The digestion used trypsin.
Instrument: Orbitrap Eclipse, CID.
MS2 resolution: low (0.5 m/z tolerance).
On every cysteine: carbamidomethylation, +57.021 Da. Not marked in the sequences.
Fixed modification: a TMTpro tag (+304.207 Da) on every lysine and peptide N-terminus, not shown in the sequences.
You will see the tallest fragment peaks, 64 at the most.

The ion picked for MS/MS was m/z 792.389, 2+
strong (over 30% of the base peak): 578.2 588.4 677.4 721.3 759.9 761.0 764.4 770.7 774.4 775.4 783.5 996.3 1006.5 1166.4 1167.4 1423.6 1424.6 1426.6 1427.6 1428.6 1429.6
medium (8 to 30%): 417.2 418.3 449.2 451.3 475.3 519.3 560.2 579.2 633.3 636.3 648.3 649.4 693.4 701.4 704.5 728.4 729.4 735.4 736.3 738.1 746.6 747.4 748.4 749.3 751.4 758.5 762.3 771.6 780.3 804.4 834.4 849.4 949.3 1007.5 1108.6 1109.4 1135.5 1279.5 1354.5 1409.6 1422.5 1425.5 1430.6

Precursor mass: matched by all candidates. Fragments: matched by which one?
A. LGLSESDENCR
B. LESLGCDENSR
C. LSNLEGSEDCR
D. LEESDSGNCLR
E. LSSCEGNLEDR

A fits best. Matched b and y ions stand at 14 for A, 8 for B, 4 for C, 4 for D and 4 for E.

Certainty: 99%
Peak annotations:
- y3, 449.2
- y4, 578.2
- y5, 693.4
- y6, 780.3
- y8, 996.3
- y9, 1109.4
- y10, 1166.4
- b1, 418.3
- b2, 475.3
- b3, 588.4
- b5, 804.4
- b7, 1006.5
- b8, 1135.5
- b10, 1409.6
- y4-H2O or a3, 560.2
- prec-H2O²⁺, 783.5
- y4 M+1, 579.2
- b7 M+1, 1007.5
- y10 M+1, 1167.4